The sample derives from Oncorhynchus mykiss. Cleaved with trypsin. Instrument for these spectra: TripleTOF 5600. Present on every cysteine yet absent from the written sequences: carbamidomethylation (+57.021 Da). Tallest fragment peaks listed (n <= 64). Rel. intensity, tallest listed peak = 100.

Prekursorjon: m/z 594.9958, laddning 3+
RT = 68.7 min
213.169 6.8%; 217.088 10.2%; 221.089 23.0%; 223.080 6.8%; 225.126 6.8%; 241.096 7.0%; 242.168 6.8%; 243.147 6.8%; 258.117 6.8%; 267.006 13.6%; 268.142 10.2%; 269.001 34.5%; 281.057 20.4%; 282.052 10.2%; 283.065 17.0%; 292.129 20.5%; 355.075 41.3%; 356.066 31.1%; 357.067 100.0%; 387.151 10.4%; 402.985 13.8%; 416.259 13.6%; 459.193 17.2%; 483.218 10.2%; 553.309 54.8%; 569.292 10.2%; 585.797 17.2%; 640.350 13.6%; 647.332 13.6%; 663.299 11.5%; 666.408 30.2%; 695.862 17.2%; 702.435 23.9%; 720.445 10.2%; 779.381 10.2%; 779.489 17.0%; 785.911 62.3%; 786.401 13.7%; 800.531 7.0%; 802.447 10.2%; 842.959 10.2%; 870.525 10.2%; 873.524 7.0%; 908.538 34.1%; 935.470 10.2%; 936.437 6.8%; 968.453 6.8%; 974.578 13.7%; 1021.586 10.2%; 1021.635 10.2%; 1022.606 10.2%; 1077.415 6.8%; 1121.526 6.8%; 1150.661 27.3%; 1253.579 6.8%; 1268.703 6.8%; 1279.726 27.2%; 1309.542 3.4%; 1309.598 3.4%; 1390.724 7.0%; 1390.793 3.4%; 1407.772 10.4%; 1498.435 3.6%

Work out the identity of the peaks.
y3 (416.259) | y5 (666.408) | y6 (779.489) | y7 (908.538) | y8 (1021.635) | y9 (1150.661) | y10 (1279.726) | y10++ (640.350) | y11 (1407.772) | y12++ (785.911) | y11-NH3 (1390.724) | y11-NH3++ (695.862) | int(QEE) (387.151)

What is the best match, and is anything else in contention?
VLYQEELEILHLQR, 99%

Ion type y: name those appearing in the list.
y3, y5, y6, y7, y8, y9, y10, y11 and y12.

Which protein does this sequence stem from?
Spectrin, beta, non-erythrocytic 5 (A0A8C7TQQ7), residues 3493 to 3506 (shared; other genes: 1).

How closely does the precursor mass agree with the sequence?
That is an error of -1.1 ppm, since the calculated m/z is 594.9965.

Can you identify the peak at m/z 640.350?
The m/z 640.350 peak is y10++, meaning the last 10 residues (EELEILHLQR), charge 2+.